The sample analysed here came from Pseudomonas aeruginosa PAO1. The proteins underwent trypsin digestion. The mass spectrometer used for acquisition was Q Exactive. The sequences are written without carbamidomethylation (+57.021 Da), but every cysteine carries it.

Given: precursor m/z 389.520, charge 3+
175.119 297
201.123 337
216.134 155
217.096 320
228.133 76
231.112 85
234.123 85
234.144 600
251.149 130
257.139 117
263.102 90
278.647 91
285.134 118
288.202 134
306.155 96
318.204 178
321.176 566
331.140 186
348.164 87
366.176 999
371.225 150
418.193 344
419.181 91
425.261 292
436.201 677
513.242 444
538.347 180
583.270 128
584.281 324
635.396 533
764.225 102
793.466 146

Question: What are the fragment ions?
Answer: {"a(2)+": 201.123, "y(2)-H2O+": 216.134, "y(2)+": 234.144, "internal LH": 251.149, "internal HF-CO": 257.139, "internal FD": 263.102, "internal HF": 285.134, "y(3)+": 321.176, "b(3)-H2O+": 348.164, "b(3)+": 366.176, "y(4)-H2O+": 418.193, "y(4)+": 436.201, "b(4)+": 513.242, "y(5)+": 583.270, "b(5)+": 584.281}

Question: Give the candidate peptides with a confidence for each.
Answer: DLHFAFDSSK - 99%
Likely co-fragmented peptide: VQFSAPIHLR, 3+, precursor 389.89. Ions: y(1)+ 175.119, b(2)+ 228.133, y(2)+ 288.202, y(3)+ 425.261, y(4)+ 538.347, y(5)+ 635.396, y(7)+ 793.466